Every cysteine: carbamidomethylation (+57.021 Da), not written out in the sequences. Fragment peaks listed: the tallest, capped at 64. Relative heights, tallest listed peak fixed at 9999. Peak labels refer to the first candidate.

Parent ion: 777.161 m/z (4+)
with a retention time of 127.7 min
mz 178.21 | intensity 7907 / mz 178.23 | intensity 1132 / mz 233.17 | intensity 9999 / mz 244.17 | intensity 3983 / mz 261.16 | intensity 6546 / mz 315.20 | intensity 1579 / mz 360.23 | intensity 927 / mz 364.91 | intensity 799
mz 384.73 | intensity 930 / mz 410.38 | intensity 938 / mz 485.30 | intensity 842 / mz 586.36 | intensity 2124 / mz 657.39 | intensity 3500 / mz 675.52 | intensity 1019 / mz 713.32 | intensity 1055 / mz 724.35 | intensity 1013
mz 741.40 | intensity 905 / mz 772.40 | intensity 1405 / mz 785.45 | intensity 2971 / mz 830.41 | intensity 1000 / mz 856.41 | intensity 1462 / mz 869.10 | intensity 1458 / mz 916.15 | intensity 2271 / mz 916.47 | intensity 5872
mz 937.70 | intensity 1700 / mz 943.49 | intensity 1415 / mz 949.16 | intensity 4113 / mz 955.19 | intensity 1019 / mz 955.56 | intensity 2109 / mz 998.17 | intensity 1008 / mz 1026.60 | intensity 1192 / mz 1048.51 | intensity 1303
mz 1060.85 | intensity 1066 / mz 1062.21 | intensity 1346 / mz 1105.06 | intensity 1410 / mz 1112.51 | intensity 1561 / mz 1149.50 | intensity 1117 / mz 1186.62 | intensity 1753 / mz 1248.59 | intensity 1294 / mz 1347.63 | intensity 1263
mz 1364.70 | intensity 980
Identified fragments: 244.17 is y(2) +PK, 315.20 is y(3) +A, 485.30 is y(5) +VA, 586.36 is y(6) +T, 657.39 is y(7) +A, 785.45 is y(8) +Q, 955.56 is y(10) +GL, 1026.60 is y(11) +A, 1186.62 is y(12) +C, 916.15 is y(26)^3, 949.16 is y(27)^3 +V, 998.17 is y(28)^3 +F, 261.16 is b(2) +LF, 360.23 is b(3) +V, 1048.51 is b(9), 741.40 is y(15)-17^2, 1364.70 is y(26)-18^2, 233.17 is a(2)
Assignment: LFVTNGERMPFSEVKALCAGLQATVAAPK
Confidence in the match: probable
Mods: only the fixed ones | Elemental formula: C138H225N37O40S2 | Calculated monoisotopic mass: 3104.6151 Da | Matched intensity: 55% | Backbone bonds with an ion: 13 of 28 | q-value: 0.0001 | Stretches of unproven order: T4-M9, P10-L17, G20-L21, V25-A26, P28-K29

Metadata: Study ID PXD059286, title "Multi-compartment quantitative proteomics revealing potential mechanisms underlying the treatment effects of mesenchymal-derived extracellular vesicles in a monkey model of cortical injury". Material from Macaca mulatta was analysed. Sample details: material: depleted plasma; health: cortical injury of primary motor cortex; time: 14 days after injury (before second infusion). Digested with trypsin. The measurements used Orbitrap Fusion Lumos as the mass spectrometer and HCD for fragmentation.